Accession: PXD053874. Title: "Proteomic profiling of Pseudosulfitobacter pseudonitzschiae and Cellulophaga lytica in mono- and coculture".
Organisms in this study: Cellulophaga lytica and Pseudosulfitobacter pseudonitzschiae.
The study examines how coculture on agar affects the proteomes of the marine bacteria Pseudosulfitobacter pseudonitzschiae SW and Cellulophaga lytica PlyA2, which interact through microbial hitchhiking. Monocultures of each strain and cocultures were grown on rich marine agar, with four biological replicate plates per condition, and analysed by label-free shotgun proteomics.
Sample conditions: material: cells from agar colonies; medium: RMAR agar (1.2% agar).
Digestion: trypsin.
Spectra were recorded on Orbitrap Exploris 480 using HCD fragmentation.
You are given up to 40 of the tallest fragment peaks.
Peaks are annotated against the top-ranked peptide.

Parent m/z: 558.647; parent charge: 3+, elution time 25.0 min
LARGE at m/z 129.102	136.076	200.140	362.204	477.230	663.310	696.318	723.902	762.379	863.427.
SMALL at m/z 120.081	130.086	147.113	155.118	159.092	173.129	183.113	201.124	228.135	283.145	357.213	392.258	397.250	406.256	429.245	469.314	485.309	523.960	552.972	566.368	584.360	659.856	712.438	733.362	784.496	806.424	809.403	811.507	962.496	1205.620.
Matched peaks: 129.102: y1-H2O+ | 130.086: y1-NH3+ | 147.113: y1+ | 159.092: imm. W | 200.140: a2+ | 201.124: y2-NH3+ | 228.135: b2+ | 357.213: internal KID | 362.204: y4+ | 397.250: b7-H2O++ | 406.256: b7++ | 469.314: b4+ | 477.230: y5+ | 485.309: internal KIDK | 552.972: precursor-NH3+++ | 659.856: y12++ | 663.310: y6+ | 712.438: b6+ | 723.902: y13++ | 762.379: y7+ | 811.507: b7+ | 863.427: y8+ | 962.496: y9+ | 1205.620: y11+
Candidate sequences:
1. NIKIDKVTVWDSGAK (0.99)
PTMs: none
Formula: C75H124N20O23
Monoisotopic mass: 1672.9148 Da
Matched intensity: 76%
Backbone bonds with an ion: 10 of 14
From protein: Band 7 protein (Celly_1033, F0REQ7)
Protein's organism: Cellulophaga lytica
Precursor neutral mass: 1672.919 Da